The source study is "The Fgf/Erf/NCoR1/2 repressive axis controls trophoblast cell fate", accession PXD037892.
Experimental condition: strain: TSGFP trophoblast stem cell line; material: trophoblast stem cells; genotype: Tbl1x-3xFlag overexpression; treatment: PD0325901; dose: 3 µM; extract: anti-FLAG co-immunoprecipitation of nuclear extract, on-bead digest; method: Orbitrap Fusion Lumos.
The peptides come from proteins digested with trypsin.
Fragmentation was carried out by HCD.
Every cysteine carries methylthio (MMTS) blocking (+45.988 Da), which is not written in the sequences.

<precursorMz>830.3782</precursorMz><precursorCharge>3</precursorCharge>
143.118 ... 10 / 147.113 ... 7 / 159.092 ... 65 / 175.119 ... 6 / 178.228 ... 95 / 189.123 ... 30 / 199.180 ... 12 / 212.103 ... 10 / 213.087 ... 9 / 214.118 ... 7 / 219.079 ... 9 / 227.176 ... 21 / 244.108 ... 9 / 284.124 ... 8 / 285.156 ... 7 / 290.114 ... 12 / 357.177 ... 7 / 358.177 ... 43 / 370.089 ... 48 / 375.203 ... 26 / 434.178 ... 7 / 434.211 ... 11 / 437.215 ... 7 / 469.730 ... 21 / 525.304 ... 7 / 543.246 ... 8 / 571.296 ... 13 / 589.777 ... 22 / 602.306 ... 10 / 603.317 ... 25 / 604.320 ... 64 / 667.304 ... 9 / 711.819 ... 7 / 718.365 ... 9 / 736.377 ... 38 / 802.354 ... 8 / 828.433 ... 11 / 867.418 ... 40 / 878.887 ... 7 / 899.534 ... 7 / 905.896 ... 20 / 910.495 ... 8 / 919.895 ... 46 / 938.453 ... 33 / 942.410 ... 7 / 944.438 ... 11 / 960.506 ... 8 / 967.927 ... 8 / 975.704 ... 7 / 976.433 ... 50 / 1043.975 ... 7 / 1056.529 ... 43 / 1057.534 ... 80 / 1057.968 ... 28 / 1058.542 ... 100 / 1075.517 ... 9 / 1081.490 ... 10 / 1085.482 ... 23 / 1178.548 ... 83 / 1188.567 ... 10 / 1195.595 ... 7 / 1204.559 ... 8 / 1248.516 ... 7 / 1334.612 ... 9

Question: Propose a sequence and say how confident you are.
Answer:
  NVAHNSLMAM(ox)AEETGEHLYWGL (99%)

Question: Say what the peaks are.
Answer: y2+ = 189.123, y3+ = 375.203, y9+ = 1075.517, y10+ = 1204.559, y11++ = 667.304, b2+ = 214.118, b3+ = 285.156, b7+ = 736.377, b8+ = 867.418, b8++ = 434.211, b9+ = 938.453, b9++ = 469.730, b10+ = 1085.482, b10++ = 543.246, b17++ = 919.895, b18++ = 976.433, b19++ = 1057.968, b7-H2O+ = 718.365, b18-NH3++ = 967.927, int. GEHL = 437.215, imm(W) = 159.092

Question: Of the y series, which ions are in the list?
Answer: y2, y3, y9, y10 and y11.

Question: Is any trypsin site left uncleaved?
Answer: Zero.

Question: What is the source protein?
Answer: Complement C4-B (C4b, P01029), residues 1207 to 1228.